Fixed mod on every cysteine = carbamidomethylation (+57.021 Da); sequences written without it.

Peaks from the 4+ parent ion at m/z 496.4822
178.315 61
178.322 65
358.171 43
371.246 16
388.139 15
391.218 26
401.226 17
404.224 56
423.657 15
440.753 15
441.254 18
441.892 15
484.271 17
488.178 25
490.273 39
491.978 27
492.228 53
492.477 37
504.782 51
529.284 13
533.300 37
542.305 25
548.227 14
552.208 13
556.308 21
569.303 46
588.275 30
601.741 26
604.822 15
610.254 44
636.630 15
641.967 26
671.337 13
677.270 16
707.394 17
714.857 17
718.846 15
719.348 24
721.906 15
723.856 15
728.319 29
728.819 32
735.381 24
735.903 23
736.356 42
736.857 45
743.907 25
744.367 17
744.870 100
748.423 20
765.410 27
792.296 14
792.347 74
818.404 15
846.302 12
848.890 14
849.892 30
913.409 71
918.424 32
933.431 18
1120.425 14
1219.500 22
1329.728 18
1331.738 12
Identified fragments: c13 2+ (792.347) | c15 2+ (913.409) | p-NH3 4+ (492.228) | y8 2+ (504.782) | y9 2+ (569.303) | c10 2+ (610.254) | p-NH3 4+ M+1 (492.477) | c12 2+ M+1 (728.819) | z15 2+ (918.424) | z14 2+ (849.892) | c12 2+ (728.319) | z6 (765.410) | p-H2O 4+ (491.978) | y6 2+ (391.218) | b10 2+ (601.741) | b8 2+ (488.178) | z12 2+ M+1 (719.348) | c10 (1219.500) | z3 (401.226) | c5 (677.270) | y7 2+ (440.753) | y11 3+ (441.892) | b7 2+ (423.657) | z12 2+ (718.846) | b6 2+ (388.139) | y10 2+ (604.822) | c14 2+ (848.890) | c6 (792.296) | c9 (1120.425) | c4 (548.227) | b9 2+ (552.208) | z4 (529.284) | b7 (846.302)
Peptide call: MHDFEDAEQVVHQLER
Confidence: 99%
Runners-up: n/a
Formula: C84H127N25O29S
Calculated mass: 1981.8952 Da
Precursor mass error: +2.3 ppm
Intensity explained: 50%
Bonds covered: 13 of 15
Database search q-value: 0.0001

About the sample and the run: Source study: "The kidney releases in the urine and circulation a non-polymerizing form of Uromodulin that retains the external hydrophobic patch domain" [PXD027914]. The protease used was trypsin. Fragmented by EThcD.